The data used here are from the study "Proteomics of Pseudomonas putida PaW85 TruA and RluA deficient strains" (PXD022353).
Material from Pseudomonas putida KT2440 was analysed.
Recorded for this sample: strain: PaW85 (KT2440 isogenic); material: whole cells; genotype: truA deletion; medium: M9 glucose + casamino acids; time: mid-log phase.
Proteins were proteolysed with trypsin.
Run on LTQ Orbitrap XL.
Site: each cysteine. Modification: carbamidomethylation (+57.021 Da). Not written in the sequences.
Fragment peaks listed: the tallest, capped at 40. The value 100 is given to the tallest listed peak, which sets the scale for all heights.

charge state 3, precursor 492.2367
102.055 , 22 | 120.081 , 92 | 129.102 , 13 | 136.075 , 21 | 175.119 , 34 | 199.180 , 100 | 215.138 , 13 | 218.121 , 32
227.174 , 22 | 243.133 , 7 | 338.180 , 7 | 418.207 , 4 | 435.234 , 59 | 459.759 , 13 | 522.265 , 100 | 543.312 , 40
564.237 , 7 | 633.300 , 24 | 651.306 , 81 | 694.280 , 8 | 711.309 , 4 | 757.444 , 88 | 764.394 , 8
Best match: TNQYGFLESPYR, probability 0.99
Elemental formula: C67H95N17O21
Bonds covered: 7 of 11
Organism: Pseudomonas putida
Stretches of unproven order: T1-G5
Annotated peaks:
522.265 y4
120.081 immonium F
651.306 y5
435.234 y3
175.119 y1
218.121 y3(2+)
633.300 y5-18
102.055 immonium E
136.075 immonium Y
215.138 internal LE-28
694.280 b6-17
764.394 y6
338.180 y2
243.133 internal LE
564.237 b5
711.309 b6
418.207 y3-17